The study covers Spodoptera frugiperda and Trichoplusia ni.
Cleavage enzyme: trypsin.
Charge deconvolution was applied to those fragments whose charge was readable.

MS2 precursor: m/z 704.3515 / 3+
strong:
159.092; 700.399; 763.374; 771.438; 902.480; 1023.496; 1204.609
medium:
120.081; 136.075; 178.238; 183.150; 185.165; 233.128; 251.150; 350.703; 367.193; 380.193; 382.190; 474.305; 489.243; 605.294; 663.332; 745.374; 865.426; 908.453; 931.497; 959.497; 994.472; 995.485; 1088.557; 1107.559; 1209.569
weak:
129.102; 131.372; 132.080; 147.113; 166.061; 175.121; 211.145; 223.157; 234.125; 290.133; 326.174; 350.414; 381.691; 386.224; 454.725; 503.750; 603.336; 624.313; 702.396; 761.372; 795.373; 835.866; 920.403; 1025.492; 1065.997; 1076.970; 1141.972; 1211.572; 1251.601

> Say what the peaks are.
y6+: 700.399
b9+: 1023.496
y7+: 771.438
b7+: 763.374
imm. W: 159.092
y8+: 902.480
y9+: 1088.557
b10+: 1209.569
y6++: 350.703
b7-H2O+: 745.374
b7++: 382.190
b10++: 605.294
b9-CH4SO+: 959.497
imm. Y: 136.075
y4+: 474.305
y1+: 175.121
y10+: 1251.601
y5+: 603.336
y7++: 386.224
int. PEV: 326.174

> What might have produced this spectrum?
RTTM[+15.9949]VGTPYWMAPEVVTR [0.99]

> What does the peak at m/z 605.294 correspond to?
m/z 605.294 is assigned as b10++, that is, the first 10 residues (RTTMVGTPYW), charge 2+.

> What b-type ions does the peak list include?
b7, b9 and b10.